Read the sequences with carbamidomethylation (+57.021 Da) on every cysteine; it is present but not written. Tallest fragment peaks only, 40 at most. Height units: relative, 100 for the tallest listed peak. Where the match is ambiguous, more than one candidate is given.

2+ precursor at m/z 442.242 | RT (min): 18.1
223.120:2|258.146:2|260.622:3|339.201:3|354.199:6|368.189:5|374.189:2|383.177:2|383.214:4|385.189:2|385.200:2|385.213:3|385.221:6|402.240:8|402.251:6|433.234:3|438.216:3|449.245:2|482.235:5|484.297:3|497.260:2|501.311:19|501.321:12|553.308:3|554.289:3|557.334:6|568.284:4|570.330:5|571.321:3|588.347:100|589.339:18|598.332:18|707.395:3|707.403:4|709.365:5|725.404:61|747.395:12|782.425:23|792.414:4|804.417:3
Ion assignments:
354.20	y6-H2O++
385.22	y3-NH3+
402.25	y3+
433.23	precursor-H2O++
482.24	b5+
501.31	y4+
570.33	y5-H2O+
571.32	y5-NH3+
588.35	y5+
707.40	y6-H2O+
709.37	b7+
725.40	y6+
782.43	y7+
Likeliest peptide: TGHSVNLR (confidence 99%)
Molecular formula: C36H62N14O12
Bonds covered: 6 of 7
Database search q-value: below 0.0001
Measured neutral mass: 882.469 Da
Order taken from the database: N6-L7

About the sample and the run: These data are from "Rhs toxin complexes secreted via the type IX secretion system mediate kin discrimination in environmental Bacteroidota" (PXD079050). Source species: Chryseobacterium nematophagum. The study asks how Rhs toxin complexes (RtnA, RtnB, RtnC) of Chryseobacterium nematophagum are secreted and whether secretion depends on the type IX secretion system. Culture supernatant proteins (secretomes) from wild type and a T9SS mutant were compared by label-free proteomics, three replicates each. Recorded for this sample: material: culture supernatant (secreted proteins); genotype: wild type; time: overnight culture; extract: TCA precipitation. Digestion of the proteins employed trypsin. Source instrument: timsTOF HT.